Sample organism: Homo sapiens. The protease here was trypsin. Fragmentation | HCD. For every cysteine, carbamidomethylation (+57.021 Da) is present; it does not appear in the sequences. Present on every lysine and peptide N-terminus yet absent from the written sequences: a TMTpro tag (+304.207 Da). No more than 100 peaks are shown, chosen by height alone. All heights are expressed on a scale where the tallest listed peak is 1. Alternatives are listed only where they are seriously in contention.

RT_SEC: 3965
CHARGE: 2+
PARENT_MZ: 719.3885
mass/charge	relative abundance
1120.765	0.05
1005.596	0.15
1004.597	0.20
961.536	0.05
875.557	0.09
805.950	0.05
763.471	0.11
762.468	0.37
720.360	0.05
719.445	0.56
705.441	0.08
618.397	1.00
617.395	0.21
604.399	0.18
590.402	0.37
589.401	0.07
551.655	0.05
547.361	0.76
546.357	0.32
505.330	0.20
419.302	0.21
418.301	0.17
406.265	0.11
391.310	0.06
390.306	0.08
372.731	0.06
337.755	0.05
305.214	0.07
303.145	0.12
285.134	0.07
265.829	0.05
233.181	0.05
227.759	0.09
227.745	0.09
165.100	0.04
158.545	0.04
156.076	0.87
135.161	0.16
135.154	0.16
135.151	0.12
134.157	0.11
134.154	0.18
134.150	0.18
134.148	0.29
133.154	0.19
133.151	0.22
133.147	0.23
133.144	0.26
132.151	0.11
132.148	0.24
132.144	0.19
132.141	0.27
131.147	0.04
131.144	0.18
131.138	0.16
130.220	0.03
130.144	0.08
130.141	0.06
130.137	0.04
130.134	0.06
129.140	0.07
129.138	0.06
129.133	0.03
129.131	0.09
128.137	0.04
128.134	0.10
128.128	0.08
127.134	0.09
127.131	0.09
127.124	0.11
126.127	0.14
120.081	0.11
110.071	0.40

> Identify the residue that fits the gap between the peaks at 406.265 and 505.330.
gap=99.065; residue=valine (V); residue mass=99.068

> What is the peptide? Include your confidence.
* TVVTGIEMFH, 99%

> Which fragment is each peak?
m/z 156.076: y1
m/z 303.145: y2
m/z 406.265: b1
m/z 505.330: b2
m/z 604.399: b3
m/z 705.441: b4
m/z 762.468: b5
m/z 875.557: b6
m/z 1004.597: b7
m/z 285.134: y2-H2O
m/z 110.071: imm. H
m/z 120.081: imm. F
m/z 305.214: intact tag
m/z 126.127: reporter
m/z 127.124: reporter
m/z 127.131: reporter
m/z 127.134: reporter
m/z 128.128: reporter
m/z 128.134: reporter
m/z 128.137: reporter
m/z 129.131: reporter
m/z 129.133: reporter
m/z 129.138: reporter
m/z 129.140: reporter
m/z 130.134: reporter
m/z 130.137: reporter
m/z 130.141: reporter
m/z 130.144: reporter
m/z 131.138: reporter
m/z 131.144: reporter
m/z 131.147: reporter
m/z 132.141: reporter
m/z 132.144: reporter
m/z 132.148: reporter
m/z 132.151: reporter
m/z 133.144: reporter
m/z 133.147: reporter
m/z 133.151: reporter
m/z 133.154: reporter
m/z 134.148: reporter
m/z 134.150: reporter
m/z 134.154: reporter
m/z 134.157: reporter
m/z 135.151: reporter
m/z 135.154: reporter
m/z 135.161: reporter
m/z 763.471: b5 M+1
m/z 1005.596: b7 M+1